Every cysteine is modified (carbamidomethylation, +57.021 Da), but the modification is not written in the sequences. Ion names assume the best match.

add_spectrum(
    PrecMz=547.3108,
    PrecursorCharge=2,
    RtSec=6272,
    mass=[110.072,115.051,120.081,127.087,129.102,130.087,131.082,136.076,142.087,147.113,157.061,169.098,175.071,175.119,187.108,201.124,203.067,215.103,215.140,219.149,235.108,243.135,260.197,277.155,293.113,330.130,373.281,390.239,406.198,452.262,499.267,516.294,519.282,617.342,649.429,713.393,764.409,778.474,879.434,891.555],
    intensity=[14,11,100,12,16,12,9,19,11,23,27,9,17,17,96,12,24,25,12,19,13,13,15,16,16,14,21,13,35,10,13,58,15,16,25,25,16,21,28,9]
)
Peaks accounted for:
- 147.11: y1
- 260.20: y2
- 373.28: y3
- 649.43: y5
- 778.47: y6
- 891.56: y7
- 203.07: b2
- 129.10: y1-H2O
- 130.09: y1-NH3
- 175.07: a2
- 390.24: YIL internal
- 406.20: IEY internal
- 519.28: IEYI internal
- 136.08: Imm-Y
Top hit: SDIEYILIK (99%)
PTMs: none | Formula: C51H84N10O16 | Mass error: +0.3 ppm | Intensity explained: 30% | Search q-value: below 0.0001 | Protein match: Laminin subunit alpha-1 (LAMA1, P25391) | Stretches of unproven order: S1-D2, Y5-I6

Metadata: The sample was taken from Homo sapiens. Sample conditions: material: brain microvessels; extract: tryptic peptides (FASP). Protease: trypsin. The spectra come from Q Exactive HF, and fragmentation was by HCD.